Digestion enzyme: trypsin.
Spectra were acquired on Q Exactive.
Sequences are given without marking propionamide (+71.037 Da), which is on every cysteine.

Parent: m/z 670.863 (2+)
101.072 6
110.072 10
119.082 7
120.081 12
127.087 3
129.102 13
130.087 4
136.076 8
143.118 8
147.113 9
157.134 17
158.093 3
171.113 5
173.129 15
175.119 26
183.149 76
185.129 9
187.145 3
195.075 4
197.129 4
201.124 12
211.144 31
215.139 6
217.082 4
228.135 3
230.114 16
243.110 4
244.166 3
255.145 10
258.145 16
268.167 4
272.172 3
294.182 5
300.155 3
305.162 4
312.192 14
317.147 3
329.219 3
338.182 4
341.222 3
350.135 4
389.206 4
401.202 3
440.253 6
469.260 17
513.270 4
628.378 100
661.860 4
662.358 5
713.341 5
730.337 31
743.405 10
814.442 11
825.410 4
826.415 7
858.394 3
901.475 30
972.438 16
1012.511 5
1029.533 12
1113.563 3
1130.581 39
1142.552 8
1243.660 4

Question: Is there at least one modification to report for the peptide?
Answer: Negative.

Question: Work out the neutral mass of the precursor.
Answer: 1339.711 Da. Working: subtract the proton mass 1.00728 from the m/z, then multiply by 2.

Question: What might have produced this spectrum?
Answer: PITQSADPAATLR (prob. 99%)

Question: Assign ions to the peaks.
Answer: 175.119 [y1], 628.378 [y6], 743.405 [y7], 814.442 [y8], 901.475 [y9], 1029.533 [y10], 1130.581 [y11], 1243.660 [y12], 211.144 [b2], 312.192 [b3], 440.253 [b4], 713.341 [b7], 158.093 [y1-NH3], 1012.511 [y10-NH3], 1113.563 [y11-NH3], 294.182 [b3-H2O], 183.149 [a2], 661.860 [p-H2O²⁺], 187.145 [int IT-CO], 197.129 [int IT-H2O], 215.139 [int IT], 230.114 [int TQ], 317.147 [int TQS], 101.072 [imm Q], 662.358 [p-H2O²⁺+i]